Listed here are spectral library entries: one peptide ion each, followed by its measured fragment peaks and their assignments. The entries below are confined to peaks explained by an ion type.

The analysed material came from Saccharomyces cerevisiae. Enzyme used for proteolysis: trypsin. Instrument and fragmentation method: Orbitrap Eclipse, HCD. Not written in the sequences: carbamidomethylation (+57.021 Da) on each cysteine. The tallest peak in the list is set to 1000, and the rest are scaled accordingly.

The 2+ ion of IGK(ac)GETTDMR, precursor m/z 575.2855
BEGIN PEAKS
126.091, 538 "immonium K(ac)-NH3"
143.118, 44 "a2"
158.093, 13 "y1-NH3"
159.077, 11 "int. GE-CO"
171.113, 43 "b2"
175.119, 82 "y1"
187.072, 17 "int. GE"
200.140, 22 "int. GK(ac)-CO"
228.135, 160 "int. GK(ac)"
285.157, 33 "int. GK(ac)G"
289.135, 16 "y2-NH3"
306.160, 475 "y2"
318.129, 12 "int. TTD"
341.219, 203 "b3"
357.178, 50 "int. K(ac)GE"
398.240, 17 "b4"
414.200, 16 "int. GK(ac)GE"
421.188, 35 "y3"
481.224, 31 "y8-H2O++"
490.230, 118 "y8++"
518.742, 18 "y9++"
522.235, 85 "y4"
527.283, 10 "b5"
566.280, 24 "precursor-H2O++"
623.283, 247 "y5"
734.317, 26 "y6-H2O"
752.326, 155 "y6"
791.337, 69 "y7-H2O"
809.347, 1000 "y7"
826.398, 13 "b8-H2O"
979.454, 129 "y8"
1018.462, 18 "y9-H2O"
1019.462, 19 "y9-H2O isotope"
1036.474, 522 "y9"
END PEAKS
Posterior probability: 99%

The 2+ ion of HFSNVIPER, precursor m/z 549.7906
BEGIN PEAKS
110.071, 844 "immonium H"
120.081, 162 "immonium F"
158.093, 341 "y1-NH3"
175.120, 834 "y1"
257.141, 569 "a2"
285.136, 484 "b2"
287.136, 61 "y2-NH3"
304.162, 56 "y2"
384.190, 191 "y3-NH3"
401.215, 238 "y3"
448.220, 69 "int. FSNV"
514.300, 78 "y4"
540.785, 172 "precursor-H2O++"
585.279, 111 "b5"
613.370, 91 "y5"
727.411, 181 "y6"
814.443, 1000 "y7"
896.460, 57 "a8"
924.457, 57 "b8"
961.511, 904 "y8"
END PEAKS
Posterior probability: 99%

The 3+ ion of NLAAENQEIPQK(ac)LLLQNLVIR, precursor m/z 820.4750
BEGIN PEAKS
175.119, 271 "y1"
198.124, 45 "int. PQ-CO"
200.140, 288 "a2"
214.156, 144 "int. LQ-CO"
226.120, 263 "int. PQ"
228.135, 339 "b2"
242.151, 234 "int. LQ"
243.110, 115 "int. NQ"
271.177, 68 "a3"
282.147, 57 "b3-NH3"
288.204, 215 "y2"
299.173, 344 "b3"
339.205, 48 "int. IPQ"
354.142, 72 "int. ENQ-H2O"
370.209, 136 "b4"
372.152, 148 "int. ENQ"
387.272, 189 "y3"
396.225, 804 "int. PQK(ac)"
443.188, 54 "int. AENQ"
485.235, 48 "int. NQEI"
499.252, 89 "b5"
500.357, 89 "y4"
501.194, 55 "int. ENQE"
509.310, 381 "int. IPQK(ac)"
596.269, 72 "b6-NH3"
613.294, 63 "b6"
614.400, 330 "y5"
622.394, 184 "int. PQK(ac)LL"
689.853, 95 "b12++"
724.328, 77 "b7-NH3"
725.434, 104 "y6-NH3"
730.454, 69 "y12-NH3++"
730.951, 72 "y12-NH3++ isotope"
735.479, 72 "int. PQK(ac)LLL"
738.968, 584 "y12++"
741.355, 191 "b7"
742.458, 758 "y6"
838.516, 66 "y7-NH3"
853.371, 176 "b8-NH3"
855.542, 997 "y7"
870.395, 251 "b8"
965.477, 71 "b9-H2O"
966.457, 297 "b9-NH3"
968.626, 1000 "y8"
983.481, 441 "b9"
1080.532, 49 "b10"
1081.710, 595 "y9"
1251.818, 375 "y10"
1459.902, 60 "y12-NH3"
1476.931, 642 "y12"
1477.933, 666 "y12 isotope"
END PEAKS
Posterior probability: 99%

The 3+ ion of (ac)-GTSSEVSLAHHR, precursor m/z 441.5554
BEGIN PEAKS
175.119, 622 "y1"
183.077, 171 "b2-H2O"
201.088, 137 "b2"
225.123, 179 "y3++"
260.641, 133 "y4++"
270.109, 202 "b3-H2O"
286.104, 152 "int. SSE-H2O"
295.151, 92 "y2-NH3"
298.142, 73 "int. SEV-H2O"
304.115, 81 "int. SSE"
312.179, 424 "y2"
316.152, 65 "int. SEV"
317.184, 95 "y5++"
360.700, 276 "y6++"
410.234, 149 "y7++"
449.238, 619 "y3"
465.750, 161 "y8-H2O++"
474.754, 81 "y8++"
486.184, 125 "b5-H2O"
518.272, 188 "y9++"
520.275, 807 "y4"
561.788, 71 "y10++"
633.359, 360 "y5"
703.367, 78 "y6-NH3"
720.391, 1000 "y6"
801.457, 67 "y7-H2O"
819.459, 355 "y7"
END PEAKS
Posterior probability: 99%